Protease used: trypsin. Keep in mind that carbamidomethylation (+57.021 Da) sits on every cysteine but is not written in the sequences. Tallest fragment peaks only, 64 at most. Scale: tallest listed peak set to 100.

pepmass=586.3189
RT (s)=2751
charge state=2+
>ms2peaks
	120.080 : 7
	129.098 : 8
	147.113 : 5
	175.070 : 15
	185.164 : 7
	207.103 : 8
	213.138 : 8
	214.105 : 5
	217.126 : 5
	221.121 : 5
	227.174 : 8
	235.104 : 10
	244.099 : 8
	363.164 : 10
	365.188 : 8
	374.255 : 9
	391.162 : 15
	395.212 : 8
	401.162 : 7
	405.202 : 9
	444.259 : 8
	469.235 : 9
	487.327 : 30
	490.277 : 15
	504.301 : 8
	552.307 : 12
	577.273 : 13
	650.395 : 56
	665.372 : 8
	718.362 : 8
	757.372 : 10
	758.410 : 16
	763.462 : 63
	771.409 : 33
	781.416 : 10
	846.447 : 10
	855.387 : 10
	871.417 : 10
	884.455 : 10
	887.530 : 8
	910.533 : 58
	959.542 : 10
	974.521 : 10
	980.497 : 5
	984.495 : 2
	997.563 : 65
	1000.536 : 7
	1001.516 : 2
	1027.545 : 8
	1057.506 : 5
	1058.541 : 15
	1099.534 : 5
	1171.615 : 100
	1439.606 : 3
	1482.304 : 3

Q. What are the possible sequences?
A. SSSFLYLQVK [very high, 99%]

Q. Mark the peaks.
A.
immonium F 120.080
y1 147.113
b2 175.070
int. SF 235.104
b4-18 391.162
y4 487.327
y8-18^2+ 490.277
y5 650.395
y6 763.462
y7 910.533
y8 997.563

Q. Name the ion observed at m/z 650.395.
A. m/z 650.395 corresponds to y5, i.e. the last 5 residues (YLQVK), charge 1+.